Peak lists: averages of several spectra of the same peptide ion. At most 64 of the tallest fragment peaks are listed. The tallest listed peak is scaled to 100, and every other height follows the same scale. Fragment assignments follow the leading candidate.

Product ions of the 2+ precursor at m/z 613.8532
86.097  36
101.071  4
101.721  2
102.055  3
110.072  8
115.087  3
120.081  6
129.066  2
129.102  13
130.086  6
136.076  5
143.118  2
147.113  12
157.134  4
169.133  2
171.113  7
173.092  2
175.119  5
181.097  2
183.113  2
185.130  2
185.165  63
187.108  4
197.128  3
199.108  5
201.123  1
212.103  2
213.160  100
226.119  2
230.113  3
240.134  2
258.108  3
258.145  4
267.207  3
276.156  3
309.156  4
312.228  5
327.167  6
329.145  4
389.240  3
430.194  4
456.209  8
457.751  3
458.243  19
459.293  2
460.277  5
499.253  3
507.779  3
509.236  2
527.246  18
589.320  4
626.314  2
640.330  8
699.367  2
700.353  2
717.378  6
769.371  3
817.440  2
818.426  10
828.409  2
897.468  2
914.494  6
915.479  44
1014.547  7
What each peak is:
86.097 → imm(L/I)
101.071 → imm(Q)
102.055 → imm(E)
129.102 → y1-H2O
130.086 → y1-NH3
147.113 → y1
157.134 → internal-AI-CO
169.133 → internal-VP-CO
171.113 → internal-PT-CO
181.097 → internal-PT-H2O
185.130 → internal-AI
185.165 → a2
197.128 → internal-VP
199.108 → internal-PT
212.103 → internal-TQ-H2O
213.160 → b2
230.113 → internal-TQ
258.108 → internal-QE
258.145 → y2-H2O
276.156 → y2
309.156 → internal-PTQ-H2O
312.228 → b3
327.167 → internal-PTQ
329.145 → internal-QEA
389.240 → y3
430.194 → internal-TQEA
456.209 → internal-PTQE
458.243 → y8^2
460.277 → y4
507.779 → y9^2
527.246 → internal-PTQEA
589.320 → y5
640.330 → internal-PTQEAI
699.367 → y6-H2O
700.353 → y6-NH3
717.378 → y6
818.426 → y7
897.468 → y8-H2O
915.479 → y8
1014.547 → y9
Interpretation: VLVPTQEAIQ[Deamidated]K [near certain]
PTMs: deamidation on Q10; Elemental formula: C55H95N13O18; Calculated monoisotopic mass: 1225.6918 Da; Share of listed intensity explained: 86%; Backbone bonds with an ion: 9 of 10; Protein match: Isocitrate lyase (aceA, P0A9G6); Protein positions: 202-212

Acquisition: Species: Escherichia coli. How were the ions fragmented? By HCD.